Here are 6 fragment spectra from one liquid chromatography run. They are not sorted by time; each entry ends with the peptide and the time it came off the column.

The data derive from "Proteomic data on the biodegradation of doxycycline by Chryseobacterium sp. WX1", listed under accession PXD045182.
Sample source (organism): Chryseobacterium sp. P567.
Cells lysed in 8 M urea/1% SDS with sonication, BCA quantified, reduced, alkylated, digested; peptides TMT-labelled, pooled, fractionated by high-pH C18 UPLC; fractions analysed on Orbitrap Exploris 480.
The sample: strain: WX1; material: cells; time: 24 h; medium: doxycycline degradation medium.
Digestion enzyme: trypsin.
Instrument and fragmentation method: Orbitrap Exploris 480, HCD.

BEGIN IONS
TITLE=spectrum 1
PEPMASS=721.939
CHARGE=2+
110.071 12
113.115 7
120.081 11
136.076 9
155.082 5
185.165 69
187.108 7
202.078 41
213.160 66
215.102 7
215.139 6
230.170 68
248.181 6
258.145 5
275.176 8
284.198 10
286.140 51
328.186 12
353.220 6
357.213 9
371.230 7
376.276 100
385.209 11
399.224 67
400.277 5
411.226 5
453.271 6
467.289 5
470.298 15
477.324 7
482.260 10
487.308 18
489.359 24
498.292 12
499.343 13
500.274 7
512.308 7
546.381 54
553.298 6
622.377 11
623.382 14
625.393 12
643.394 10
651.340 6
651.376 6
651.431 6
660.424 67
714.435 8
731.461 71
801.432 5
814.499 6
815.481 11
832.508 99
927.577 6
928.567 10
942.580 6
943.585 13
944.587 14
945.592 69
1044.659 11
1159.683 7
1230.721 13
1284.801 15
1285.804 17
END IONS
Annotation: 185.17: a2, 187.11: internal DV-CO, 213.16: b2, 215.10: internal DV, 215.14: internal LT, 230.17: intact tag, 284.20: b3, 286.14: internal VAD, 328.19: internal DVL, 371.23: a4, 376.28: y1, 385.21: internal VADV, 399.22: b4, 470.30: a5, 489.36: y2, 498.29: b5, 546.38: y3, 643.39: y4-NH3, 660.42: y4, 714.44: y5-NH3, 731.46: y5, 814.50: y6-H2O, 815.48: y6-NH3, 832.51: y6, 927.58: y7-H2O, 928.57: y7-NH3, 945.59: y7, 1044.66: y8, 1159.68: y9, 1230.72: y10
Suggested sequence: LVADVLTANGIK(+229.16), 0.99
Eluted at 32.8 min

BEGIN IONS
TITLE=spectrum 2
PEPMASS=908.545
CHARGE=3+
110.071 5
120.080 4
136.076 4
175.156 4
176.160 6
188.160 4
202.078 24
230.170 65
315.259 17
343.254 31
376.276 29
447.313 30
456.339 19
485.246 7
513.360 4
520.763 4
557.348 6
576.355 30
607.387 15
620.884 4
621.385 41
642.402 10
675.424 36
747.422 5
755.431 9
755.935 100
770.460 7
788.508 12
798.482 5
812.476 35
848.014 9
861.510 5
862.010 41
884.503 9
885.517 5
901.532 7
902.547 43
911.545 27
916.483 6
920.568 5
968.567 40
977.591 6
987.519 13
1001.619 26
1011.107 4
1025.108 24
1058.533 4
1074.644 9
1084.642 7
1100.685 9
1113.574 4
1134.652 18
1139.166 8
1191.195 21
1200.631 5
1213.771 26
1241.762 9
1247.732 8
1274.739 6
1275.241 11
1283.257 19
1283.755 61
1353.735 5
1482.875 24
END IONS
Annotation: 230.17: intact tag, 315.26: a1, 343.25: b1, 376.28: y1, 447.31: y2, 456.34: b2, 513.36: b3, 576.36: y3, 607.39: y9++, 621.39: b7++, 642.40: b4, 675.42: y4, 747.42: b10-NH3++, 755.94: b10++, 770.46: b5, 788.51: y5, 812.48: b11++, 862.01: b12++, 884.50: b6, 885.52: y6-NH3, 902.55: y6, 911.55: b13++, 920.57: y13++, 968.57: b14++, 977.59: y14++, 1001.62: y7, 1025.11: b15++, 1074.64: b16++, 1100.69: y8, 1134.65: y17++, 1139.17: b17++, 1191.20: y18++, 1213.77: y9, 1241.76: b7, 1482.88: y12
Suggested sequence: (+229.16)-IIGEQNK(+229.16)PGDLVVNIVEAK(+229.16), 0.99
Eluted at 41.3 min

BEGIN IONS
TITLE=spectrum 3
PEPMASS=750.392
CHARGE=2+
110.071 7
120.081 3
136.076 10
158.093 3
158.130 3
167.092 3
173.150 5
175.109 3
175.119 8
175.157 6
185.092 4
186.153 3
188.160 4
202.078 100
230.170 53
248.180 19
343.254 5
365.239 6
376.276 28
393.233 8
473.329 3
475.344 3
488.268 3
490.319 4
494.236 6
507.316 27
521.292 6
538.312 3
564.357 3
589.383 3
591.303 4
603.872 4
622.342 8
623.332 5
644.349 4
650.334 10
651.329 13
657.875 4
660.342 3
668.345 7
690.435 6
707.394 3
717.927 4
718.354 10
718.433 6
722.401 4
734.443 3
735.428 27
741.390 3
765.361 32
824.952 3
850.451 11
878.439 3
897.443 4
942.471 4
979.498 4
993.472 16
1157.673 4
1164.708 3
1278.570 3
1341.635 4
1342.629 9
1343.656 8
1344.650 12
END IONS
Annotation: 136.08: imm(Y), 230.17: intact tag, 365.24: a1, 376.28: y1, 393.23: b1, 507.32: y2, 521.29: b2, 622.34: y3, 650.33: b3, 735.43: y4, 741.39: parent-H2O++, 765.36: b4, 850.45: y5, 878.44: b5, 979.50: y6, 993.47: b6
Suggested sequence: (+229.16)-YQEN(+0.98)LDMK(+229.16), 0.99
Eluted at 26.0 min

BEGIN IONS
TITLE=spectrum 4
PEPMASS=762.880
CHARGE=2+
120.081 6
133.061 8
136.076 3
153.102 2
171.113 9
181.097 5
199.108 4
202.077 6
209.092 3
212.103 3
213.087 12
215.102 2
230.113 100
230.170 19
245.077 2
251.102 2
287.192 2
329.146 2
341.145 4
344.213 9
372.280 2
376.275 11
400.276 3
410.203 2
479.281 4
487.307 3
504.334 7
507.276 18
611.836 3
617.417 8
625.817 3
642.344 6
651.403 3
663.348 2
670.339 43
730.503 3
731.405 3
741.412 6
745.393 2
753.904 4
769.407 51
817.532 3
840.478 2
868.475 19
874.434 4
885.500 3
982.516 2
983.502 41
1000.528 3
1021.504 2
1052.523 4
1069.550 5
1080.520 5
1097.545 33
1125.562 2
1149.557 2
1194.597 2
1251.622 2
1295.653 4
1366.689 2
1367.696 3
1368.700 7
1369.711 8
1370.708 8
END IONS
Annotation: 133.06: y1, 136.08: imm(Y), 171.11: internal PT-CO, 181.10: internal PT-H2O, 199.11: internal PT, 212.10: y2-H2O, 213.09: y2-NH3, 215.10: internal VD, 230.11: y2, 230.17: intact tag, 329.15: internal VDN, 344.21: b1, 410.20: y4-H2O, 479.28: a2, 507.28: b2, 642.34: a3, 670.34: b3, 741.41: a4, 769.41: b4, 840.48: a5, 868.48: b5, 983.50: b6, 1069.55: a7, 1080.52: b7-NH3, 1097.55: b7, 1194.60: b8, 1295.65: b9
Suggested sequence: (+229.16)-NYYVVDNPTPN, 0.99
Eluted at 26.8 min

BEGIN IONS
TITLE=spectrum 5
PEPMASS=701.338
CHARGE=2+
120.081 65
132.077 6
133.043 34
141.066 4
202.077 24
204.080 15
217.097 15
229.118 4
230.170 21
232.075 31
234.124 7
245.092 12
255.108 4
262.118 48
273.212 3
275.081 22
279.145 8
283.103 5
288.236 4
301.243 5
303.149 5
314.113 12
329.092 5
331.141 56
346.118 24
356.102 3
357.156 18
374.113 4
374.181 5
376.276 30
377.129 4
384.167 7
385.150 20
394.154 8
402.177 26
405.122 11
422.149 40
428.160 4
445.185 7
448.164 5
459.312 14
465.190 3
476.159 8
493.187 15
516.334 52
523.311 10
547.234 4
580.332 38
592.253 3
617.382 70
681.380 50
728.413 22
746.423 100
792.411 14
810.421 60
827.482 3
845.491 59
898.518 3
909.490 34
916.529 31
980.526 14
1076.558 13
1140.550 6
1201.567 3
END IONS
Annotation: 120.08: imm(F), 133.04: imm(C(cam)), 230.17: intact tag, 234.12: a2, 245.09: b2-NH3, 262.12: b2, 331.14: internal C(+57.02)AV, 346.12: internal NC(+57.02)A, 376.28: y1, 394.15: a3, 405.12: b3-NH3, 422.15: b3, 445.19: internal NC(+57.02)AV, 459.31: y2-CH4SO, 465.19: a4, 476.16: b4-NH3, 493.19: b4, 516.33: y3-CH4SO, 523.31: y2, 580.33: y3, 592.25: b5, 617.38: y4-CH4SO, 681.38: y4, 746.42: y5-CH4SO, 792.41: y5-H2O, 810.42: y5, 845.49: y6-CH4SO, 909.49: y6, 916.53: y7-CH4SO, 980.53: y7, 1076.56: y8-CH4SO, 1140.55: y8
Suggested sequence: FNC(+57.02)AVETGM(+15.99)K(+229.16), 0.99
Eluted at 16.8 min

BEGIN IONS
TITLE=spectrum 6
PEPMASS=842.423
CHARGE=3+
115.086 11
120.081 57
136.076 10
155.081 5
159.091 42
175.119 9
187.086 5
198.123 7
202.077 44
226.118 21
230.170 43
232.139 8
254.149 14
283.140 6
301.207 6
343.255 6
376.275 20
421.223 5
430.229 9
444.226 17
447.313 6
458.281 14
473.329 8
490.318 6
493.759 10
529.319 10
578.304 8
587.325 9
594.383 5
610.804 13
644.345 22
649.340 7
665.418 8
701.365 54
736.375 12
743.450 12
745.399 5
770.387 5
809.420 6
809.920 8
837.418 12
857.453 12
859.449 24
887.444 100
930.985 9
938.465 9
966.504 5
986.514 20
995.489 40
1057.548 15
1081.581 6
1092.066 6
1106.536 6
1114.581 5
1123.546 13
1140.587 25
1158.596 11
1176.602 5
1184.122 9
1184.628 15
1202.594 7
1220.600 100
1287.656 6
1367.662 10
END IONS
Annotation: 120.08: imm(F), 159.09: imm(W), 175.12: y1, 198.12: internal PQ-CO, 226.12: internal PQ, 230.17: intact tag, 232.14: y2, 283.14: internal PQG, 301.21: b1, 529.32: b3, 578.30: y5, 610.80: y12++, 644.35: b4, 649.34: y6, 701.37: b5, 736.38: y7, 770.39: y15++, 837.42: y8, 859.45: a6, 887.44: b6, 938.47: y9, 986.51: b7, 995.49: y10, 1057.55: b8, 1123.55: y11, 1140.59: b9-H2O, 1158.60: b9, 1202.59: y12-H2O, 1220.60: y12, 1287.66: b10-H2O, 1367.66: y13
Suggested sequence: (+229.16)-ALDN(+0.98)GWVATFPQGTTSAFAQGR, 0.99
Eluted at 39.6 min